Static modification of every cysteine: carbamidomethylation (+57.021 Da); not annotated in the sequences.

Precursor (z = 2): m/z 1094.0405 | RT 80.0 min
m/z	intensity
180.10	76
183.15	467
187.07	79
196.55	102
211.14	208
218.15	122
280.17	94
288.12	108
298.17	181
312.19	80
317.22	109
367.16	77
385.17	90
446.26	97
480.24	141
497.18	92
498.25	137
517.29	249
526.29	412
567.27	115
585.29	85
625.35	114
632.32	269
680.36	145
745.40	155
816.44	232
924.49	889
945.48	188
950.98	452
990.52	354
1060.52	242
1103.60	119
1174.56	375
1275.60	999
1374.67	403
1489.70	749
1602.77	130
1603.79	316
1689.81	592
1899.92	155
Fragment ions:
mz,ion
1275.60,y12
1489.70,y14
1689.81,y16
183.15,int(PI-CO)
526.29,int(PISLD)
1374.67,y13
1174.56,y11
632.32,y6
517.29,y5
1060.52,y10
816.44,y8
211.14,int(PI)
945.48,y9
298.17,int(PIS)
745.40,y7
1899.92,y18
680.36,b7-H2O
480.24,b5-H2O
498.25,b5
1602.77,y15
218.15,y2
567.27,b6-H2O
625.35,int(PISLDV)
317.22,y3
288.12,b3
446.26,y4
280.17,int(PIS-H2O)
385.17,b4
585.29,b6
312.19,int(TPI)
187.07,b2
367.16,b4-H2O
Ranked matches: {"N(+0.98)ATPISLDVTNDEALDAEVAK": "98%"}
PTMs: deamidation on N1 | Molecular formula: C92H151N23O38 | Precursor error: +3.4 ppm | Matched intensity: 76% | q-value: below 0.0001 | Measured neutral mass: 2186.066 Da

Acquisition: The sample originates from Sordaria macrospora. The sample: strain: R19027 (wild type); genotype: wild type; genome: PRJNA391581; material: mycelium; time: 7 days; medium: BMM liquid medium; method: trypsin digestion, pH 8. Digestion was done with trypsin.